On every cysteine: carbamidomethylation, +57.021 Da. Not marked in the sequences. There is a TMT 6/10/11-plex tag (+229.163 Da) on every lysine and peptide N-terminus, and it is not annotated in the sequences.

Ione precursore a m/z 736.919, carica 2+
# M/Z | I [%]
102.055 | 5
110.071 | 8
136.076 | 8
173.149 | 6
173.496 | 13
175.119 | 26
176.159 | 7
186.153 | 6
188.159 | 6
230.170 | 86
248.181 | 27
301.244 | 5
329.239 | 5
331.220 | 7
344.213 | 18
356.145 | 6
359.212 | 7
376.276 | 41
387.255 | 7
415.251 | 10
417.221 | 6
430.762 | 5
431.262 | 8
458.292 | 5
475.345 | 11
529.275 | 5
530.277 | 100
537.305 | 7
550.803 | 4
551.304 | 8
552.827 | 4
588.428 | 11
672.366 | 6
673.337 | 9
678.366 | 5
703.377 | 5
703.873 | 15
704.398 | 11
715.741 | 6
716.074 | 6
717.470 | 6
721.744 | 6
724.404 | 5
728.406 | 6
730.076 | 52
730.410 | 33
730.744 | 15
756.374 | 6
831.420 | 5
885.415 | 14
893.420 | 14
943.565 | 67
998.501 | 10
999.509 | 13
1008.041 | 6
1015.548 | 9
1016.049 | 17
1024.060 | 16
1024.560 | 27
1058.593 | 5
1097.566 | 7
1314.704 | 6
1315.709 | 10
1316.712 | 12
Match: NADPEELVK, 99%
Mods: only the fixed ones; Theoretical neutral mass: 1471.8288 Da; Intensity explained: 46%; Precursor neutral mass: 1471.823 Da; Residues whose order the peaks leave open: P4-E5
Peak labels: 102.055: E immonium | 230.170: whole tag | 344.213: b1 | 356.145: internal-PEE | 376.276: y1 | 387.255: a2 | 415.251: b2 | 475.345: y2 | 530.277: b3 | 588.428: y3 | 717.470: y4 | 728.406: precursor-NH3++ | 756.374: b5 | 885.415: b6 | 943.565: y6 | 998.501: b7 | 1058.593: y7 | 1097.566: b8

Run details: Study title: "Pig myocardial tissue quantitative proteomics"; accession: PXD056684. Taxonomy: Sus scrofa domesticus. The sample: strain: Large White; material: myocardial tissue. Peptides were produced with trypsin as the protease. The instrument in this experiment was Orbitrap Fusion; ions were fragmented by HCD.